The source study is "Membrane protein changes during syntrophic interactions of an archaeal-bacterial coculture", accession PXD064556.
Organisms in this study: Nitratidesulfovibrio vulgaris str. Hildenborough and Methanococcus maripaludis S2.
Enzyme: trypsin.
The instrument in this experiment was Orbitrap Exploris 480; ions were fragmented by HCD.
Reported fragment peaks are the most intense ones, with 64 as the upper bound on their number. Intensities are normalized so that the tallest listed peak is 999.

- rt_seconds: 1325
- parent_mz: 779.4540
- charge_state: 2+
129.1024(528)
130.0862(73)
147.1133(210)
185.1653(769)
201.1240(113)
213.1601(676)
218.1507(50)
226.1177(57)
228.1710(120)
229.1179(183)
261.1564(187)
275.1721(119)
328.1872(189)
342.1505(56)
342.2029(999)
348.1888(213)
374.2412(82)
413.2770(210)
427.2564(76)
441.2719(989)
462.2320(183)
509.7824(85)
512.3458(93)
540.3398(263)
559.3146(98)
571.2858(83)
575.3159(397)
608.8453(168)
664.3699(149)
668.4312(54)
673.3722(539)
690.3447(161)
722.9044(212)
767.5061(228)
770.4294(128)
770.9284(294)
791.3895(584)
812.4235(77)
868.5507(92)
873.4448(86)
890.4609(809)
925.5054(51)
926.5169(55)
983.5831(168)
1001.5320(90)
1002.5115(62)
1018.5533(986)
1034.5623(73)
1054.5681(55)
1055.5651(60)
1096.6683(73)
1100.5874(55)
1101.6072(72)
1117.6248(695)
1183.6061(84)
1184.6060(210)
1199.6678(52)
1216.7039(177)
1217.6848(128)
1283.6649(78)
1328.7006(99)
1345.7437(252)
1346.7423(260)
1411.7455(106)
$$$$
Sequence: LVEVVKVTDLNSNK
ID confidence: 90%
Modifications: none; Chemical formula: C68H120N18O23; Explained intensity: 88%; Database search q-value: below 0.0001; Order not shown by the fragments: none
Peak labels: 147.1133: y1, 261.1564: y2, 348.1888: y3, 462.2320: y4, 575.3159: y5, 690.3447: y6, 791.3895: y7, 890.4609: y8, 1018.5533: y9, 509.7824: y9(2+), 1117.6248: y10, 559.3146: y10(2+), 1216.7039: y11, 608.8453: y11(2+), 1345.7437: y12, 673.3722: y12(2+), 722.9044: y13(2+), 213.1601: b2, 342.2029: b3, 441.2719: b4, 540.3398: b5, 668.4312: b6, 767.5061: b7, 868.5507: b8, 983.5831: b9, 1096.6683: b10, 129.1024: y1-H2O, 130.0862: y1-NH3, 1001.5320: y9-NH3, 1100.5874: y10-NH3, 1199.6678: y11-NH3, 1328.7006: y12-NH3, 664.3699: y12-H2O(2+), 185.1653: a2, 413.2770: a4, 512.3458: a5, 770.9284: parent-NH3(2+), 201.1240: VT internal, 228.1710: VK internal, 229.1179: VE internal, 328.1872: VEV internal, 427.2564: VEVV internal, 1346.7423: y12 M+1
Apparently also in the isolation window: RLEGDLQIEEVGAK, 2+, precursor 778.92. Ions: 218.1507: y2, 275.1721: y3, 374.2412: y4, 571.2858: b5, 812.4235: b7, 1183.6061: b10